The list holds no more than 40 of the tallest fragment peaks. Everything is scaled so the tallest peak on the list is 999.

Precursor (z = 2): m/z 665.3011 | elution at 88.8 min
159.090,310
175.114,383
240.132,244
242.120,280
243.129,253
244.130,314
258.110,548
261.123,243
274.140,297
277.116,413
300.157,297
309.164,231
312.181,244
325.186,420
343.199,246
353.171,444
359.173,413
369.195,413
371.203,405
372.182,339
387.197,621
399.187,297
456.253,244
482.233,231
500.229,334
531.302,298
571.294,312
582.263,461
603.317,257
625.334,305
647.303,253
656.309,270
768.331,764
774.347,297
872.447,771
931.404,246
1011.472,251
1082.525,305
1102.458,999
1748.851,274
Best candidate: QVGNYGEMFER - 0.90
Elemental formula: C57H84N16O19S
Cleavages seen: 4 of 10
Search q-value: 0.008
Peak assignments: 582.263 [y4+], 768.331 [y6+], 931.404 [y7+], 1102.458 [y9+]

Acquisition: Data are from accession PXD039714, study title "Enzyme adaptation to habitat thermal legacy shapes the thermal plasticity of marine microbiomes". Cleavage enzyme: trypsin. MS/MS acquired on TripleTOF 5600.